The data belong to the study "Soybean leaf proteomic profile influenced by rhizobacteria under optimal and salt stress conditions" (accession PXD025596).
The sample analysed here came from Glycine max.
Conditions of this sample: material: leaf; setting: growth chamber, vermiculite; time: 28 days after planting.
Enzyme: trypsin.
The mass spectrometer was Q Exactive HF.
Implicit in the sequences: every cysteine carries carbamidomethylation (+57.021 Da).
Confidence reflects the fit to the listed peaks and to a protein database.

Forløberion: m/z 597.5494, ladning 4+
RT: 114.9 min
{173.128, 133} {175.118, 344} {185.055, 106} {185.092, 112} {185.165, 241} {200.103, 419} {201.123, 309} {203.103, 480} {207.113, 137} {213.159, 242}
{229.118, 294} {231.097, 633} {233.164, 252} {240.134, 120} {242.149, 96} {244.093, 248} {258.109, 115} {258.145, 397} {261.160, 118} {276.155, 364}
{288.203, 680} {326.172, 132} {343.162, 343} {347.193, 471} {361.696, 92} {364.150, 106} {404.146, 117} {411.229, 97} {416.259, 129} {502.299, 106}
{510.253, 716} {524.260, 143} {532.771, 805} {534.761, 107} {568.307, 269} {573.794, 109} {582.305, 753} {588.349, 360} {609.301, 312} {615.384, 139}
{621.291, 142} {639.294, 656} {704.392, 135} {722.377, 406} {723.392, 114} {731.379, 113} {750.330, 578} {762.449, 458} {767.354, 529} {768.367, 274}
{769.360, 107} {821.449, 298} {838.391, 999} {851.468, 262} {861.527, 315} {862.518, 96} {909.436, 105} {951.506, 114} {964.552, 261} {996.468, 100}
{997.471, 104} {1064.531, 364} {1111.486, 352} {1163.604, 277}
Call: KDDLHLVENVLDSAAQEYAEK 99%
Mods: none; Formula: C103H163N27O38; Calculated monoisotopic mass: 2386.1652 Da; Mass error: +1.4 ppm; Explained intensity: 63%; Precursor neutral mass: 2386.168 Da; Order not fixed by the main ion series: K1-H5, E8-N9, E20-K21
Marked peaks: internal LV-CO = 185.165, internal AQ = 200.103, internal DL-CO = 201.123, internal LV = 213.159, internal DL = 229.118, internal EN = 244.093, internal QE = 258.109, y2-H2O = 258.145, y2 = 276.155, internal VEN = 343.162, y3 = 347.193, b6++ = 361.696, internal EYA = 364.150, b7++ = 411.229, y4 = 510.253, b9-NH3++ = 524.260, b9++ = 532.771, b10-NH3++ = 573.794, b10++ = 582.305, b5 = 609.301, y5-H2O = 621.291, y5 = 639.294, b6 = 722.377, y6-NH3 = 750.330, y6 = 767.354, b7 = 821.449, y7 = 838.391, y8 = 909.436, y9 = 996.468, y9 13C = 997.471, b9 = 1064.531, y10 = 1111.486, b10 = 1163.604